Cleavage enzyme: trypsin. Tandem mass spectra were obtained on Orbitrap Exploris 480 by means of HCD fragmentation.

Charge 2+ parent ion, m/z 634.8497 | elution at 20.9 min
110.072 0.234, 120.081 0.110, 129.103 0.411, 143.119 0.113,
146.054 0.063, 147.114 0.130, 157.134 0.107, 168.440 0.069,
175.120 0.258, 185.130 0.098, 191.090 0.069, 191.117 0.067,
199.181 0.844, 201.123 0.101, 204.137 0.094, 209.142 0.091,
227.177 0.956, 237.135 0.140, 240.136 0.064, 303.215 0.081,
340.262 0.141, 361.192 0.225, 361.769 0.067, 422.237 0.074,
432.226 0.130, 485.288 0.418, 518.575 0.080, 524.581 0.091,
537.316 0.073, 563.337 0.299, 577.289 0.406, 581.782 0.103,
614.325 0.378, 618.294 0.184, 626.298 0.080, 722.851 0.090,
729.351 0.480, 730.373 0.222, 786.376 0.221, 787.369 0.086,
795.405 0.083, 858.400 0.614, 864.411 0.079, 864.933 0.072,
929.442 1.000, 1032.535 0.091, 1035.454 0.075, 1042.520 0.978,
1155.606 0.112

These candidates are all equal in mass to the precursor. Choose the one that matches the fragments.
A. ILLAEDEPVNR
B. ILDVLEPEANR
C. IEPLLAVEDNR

Option: A; peptide: ILLAEDEPVNR.

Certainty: high, 99%
Annotated peaks: [(157.134, "internal-LA-CO"), (175.120, "y1"), (185.130, "internal-LA"), (199.181, "a2"), (227.177, "b2"), (340.262, "b3"), (485.288, "y4"), (614.325, "y5"), (729.351, "y6"), (858.400, "y7"), (929.442, "y8"), (1042.520, "y9"), (1155.606, "y10")]